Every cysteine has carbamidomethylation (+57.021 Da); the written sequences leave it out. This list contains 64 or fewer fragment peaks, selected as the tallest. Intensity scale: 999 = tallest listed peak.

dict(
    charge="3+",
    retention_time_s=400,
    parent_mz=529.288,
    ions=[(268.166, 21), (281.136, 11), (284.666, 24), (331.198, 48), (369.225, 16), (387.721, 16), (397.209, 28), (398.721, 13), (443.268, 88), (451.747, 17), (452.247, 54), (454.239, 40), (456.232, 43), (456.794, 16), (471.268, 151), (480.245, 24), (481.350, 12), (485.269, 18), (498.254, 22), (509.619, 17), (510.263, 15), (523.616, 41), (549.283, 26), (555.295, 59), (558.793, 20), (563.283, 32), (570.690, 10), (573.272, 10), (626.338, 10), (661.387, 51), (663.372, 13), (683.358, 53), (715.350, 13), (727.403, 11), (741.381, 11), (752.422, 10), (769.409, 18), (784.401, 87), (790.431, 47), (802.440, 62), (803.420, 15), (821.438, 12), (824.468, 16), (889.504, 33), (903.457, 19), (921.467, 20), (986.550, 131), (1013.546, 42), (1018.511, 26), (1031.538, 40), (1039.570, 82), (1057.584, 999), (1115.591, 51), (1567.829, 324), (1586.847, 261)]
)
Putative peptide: RGGSLPPHTQVHGSR - probable, 90%
Molecular formula: C66H108N26O20
Calculated monoisotopic mass: 1584.8233 Da
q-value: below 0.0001
Protein match: Basement membrane-specific heparan sulfate proteoglycan core protein (HSPG2, P98160)
Order taken from the database: R1-L5, H12-R15
Assignments:
* 456.232 = y4
* 555.295 = y5 +V
* 683.358 = y6 +Q
* 784.401 = y7 +T
* 921.467 = y8 +H
* 1018.511 = y9 +P
* 1115.591 = y10 +P
* 471.268 = b5
* 284.666 = b6(2+) +P
* 802.440 = b8 +PH
* 452.247 = b9(2+) +T
* 1031.538 = b10 +Q
* 903.457 = y8-18
* 549.283 = y10-18(2+)
* 454.239 = b5-17
* 1013.546 = b10-18
* 523.616 = p-17(3+)

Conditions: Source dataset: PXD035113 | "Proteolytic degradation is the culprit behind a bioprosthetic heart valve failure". The sample material stems from Homo sapiens. Protease for the digest: trypsin. Measurements were performed with maXis as the instrument.